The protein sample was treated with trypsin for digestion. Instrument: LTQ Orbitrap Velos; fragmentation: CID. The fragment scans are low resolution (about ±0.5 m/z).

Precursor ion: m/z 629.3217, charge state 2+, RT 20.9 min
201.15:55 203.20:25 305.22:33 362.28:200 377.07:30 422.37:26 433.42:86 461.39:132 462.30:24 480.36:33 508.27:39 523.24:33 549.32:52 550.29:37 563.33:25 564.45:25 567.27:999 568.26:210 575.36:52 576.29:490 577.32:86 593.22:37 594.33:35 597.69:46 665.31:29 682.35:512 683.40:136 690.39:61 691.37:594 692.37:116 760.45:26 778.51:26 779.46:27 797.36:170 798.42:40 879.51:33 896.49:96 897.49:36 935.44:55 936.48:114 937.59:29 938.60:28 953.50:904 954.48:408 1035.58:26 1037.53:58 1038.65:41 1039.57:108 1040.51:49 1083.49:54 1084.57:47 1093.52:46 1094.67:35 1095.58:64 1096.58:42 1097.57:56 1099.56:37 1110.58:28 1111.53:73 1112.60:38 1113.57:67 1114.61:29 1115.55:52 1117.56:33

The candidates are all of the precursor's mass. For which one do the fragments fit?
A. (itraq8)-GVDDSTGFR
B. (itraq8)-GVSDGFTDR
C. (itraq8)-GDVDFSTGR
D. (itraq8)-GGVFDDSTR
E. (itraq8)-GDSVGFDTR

Final answer: A, (itraq8)-GVDDSTGFR. Matched fragment ions of the b and y series: 13 for A, 5 for B, 7 for C, 5 for D and 4 for E.

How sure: 0.99
Matched peaks:
305.22,y(2)-NH3
362.28,b(1)
433.42,a(2)
461.39,b(2)
480.36,y(4)
549.32,y(5)-H2O
567.27,y(5)
568.26,y(5) 13C
576.29,b(3)
577.32,b(3) 13C
665.31,y(6)-NH3
682.35,y(6)
683.40,y(6) 13C
691.37,b(4)
692.37,b(4) 13C
760.45,b(5)-H2O
778.51,b(5)
797.36,y(7)
798.42,y(7) 13C
879.51,b(6)
896.49,y(8)
897.49,y(8) 13C
936.48,b(7)
937.59,b(7) 13C
1083.49,b(8)
1084.57,b(8) 13C